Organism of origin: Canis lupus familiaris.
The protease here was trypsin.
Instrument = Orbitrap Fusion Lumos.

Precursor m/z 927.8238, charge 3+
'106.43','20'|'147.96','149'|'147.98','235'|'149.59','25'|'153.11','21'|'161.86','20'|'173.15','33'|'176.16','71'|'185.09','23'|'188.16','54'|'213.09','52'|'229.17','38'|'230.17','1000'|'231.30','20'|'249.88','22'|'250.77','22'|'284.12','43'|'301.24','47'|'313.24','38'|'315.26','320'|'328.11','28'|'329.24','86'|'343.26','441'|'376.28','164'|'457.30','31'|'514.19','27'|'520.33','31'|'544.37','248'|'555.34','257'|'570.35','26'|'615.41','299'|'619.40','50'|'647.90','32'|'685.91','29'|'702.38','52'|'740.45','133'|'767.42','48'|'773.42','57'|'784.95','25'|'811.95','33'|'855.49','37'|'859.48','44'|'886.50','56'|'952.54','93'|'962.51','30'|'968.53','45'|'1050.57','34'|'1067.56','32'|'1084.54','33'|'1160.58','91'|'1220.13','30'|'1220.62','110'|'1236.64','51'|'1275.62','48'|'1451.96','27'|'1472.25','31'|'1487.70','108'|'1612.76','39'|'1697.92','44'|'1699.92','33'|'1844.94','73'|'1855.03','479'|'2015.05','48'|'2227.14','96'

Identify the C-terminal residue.
Lysine, K.

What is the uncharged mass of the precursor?
2780.450 Da, obtained as 3 × (m/z − 1.00728).

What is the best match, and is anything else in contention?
{"(+229.16)-IPDPDAVK(+229.16)PDDWDEDAPAK(+229.16)": 0.99}

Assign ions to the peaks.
{"230.17": "whole tag", "343.26": "b1", "315.26": "a1", "615.41": "y4", "555.34": "b3", "544.37": "y3", "376.28": "y1", "740.45": "int. PDAVK(+229.16)", "1487.70": "y11", "2227.14": "y16", "1160.58": "y8", "1844.94": "y12", "1275.62": "y9", "2015.05": "y14", "767.42": "b5", "859.48": "y6", "284.12": "int. PDA", "647.90": "b8++", "1220.13": "y18++", "328.11": "int. DPD", "514.19": "int. PDDW", "570.35": "int. K(+229.16)PD"}

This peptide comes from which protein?
Calnexin (CANX, A0A8P0S6D6), residues 296 to 314.

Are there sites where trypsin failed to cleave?
No, none.

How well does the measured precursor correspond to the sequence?
Error in ppm: +0.7 (calculated m/z 927.8232).